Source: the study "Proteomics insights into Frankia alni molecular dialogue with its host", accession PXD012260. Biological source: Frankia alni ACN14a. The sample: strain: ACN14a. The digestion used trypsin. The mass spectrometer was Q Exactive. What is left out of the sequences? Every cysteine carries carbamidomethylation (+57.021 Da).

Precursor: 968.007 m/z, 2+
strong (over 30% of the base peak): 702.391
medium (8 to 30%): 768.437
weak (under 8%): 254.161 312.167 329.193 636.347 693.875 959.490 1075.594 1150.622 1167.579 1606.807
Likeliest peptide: YVGPDPRPLGDVSPGVPRG
Probability correct: 60%
Precursor neutral mass: 1933.999 Da
Explained peaks:
  702.391 y14++
  768.437 y8+
  1150.622 y12+
  636.347 int(PRPLGD)
  1167.579 b11+
  312.167 y3-NH3+
  254.161 int(PR)
  959.490 prec-NH3++
  693.875 y14-NH3++
  329.193 y3+